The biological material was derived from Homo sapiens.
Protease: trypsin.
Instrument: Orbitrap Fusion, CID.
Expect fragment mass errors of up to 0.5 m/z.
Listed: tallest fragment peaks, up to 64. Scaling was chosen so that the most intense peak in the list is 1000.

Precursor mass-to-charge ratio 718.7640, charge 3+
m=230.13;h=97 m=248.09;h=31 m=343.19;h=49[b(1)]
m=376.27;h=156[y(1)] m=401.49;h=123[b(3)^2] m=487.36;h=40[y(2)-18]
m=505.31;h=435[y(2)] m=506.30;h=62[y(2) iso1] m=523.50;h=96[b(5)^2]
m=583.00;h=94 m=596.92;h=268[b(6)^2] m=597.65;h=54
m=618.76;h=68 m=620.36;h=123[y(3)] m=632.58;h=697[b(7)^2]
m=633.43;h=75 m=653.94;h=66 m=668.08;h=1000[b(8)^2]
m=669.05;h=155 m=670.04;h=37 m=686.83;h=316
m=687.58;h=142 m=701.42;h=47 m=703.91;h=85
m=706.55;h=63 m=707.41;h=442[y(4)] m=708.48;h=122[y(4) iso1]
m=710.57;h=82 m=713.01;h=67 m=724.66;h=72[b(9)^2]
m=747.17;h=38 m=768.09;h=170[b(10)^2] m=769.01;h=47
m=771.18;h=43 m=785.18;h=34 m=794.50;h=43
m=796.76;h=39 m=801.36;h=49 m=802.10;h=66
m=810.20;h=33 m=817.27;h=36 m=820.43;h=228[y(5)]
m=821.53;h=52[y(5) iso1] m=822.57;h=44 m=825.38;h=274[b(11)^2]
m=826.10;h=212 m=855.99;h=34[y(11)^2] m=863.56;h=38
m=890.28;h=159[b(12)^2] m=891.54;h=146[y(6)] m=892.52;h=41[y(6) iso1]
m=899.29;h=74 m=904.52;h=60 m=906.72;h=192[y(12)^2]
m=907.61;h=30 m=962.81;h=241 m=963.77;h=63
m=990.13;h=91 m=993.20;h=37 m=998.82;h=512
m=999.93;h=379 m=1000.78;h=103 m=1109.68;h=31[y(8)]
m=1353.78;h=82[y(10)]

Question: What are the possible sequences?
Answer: (tmt)-ITK(tmt)PFFAAISDEK(tmt)
Assignment confidence: 99%

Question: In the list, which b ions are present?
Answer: b1, b3, b5, b6, b7, b8, b9, b10, b11 and b12.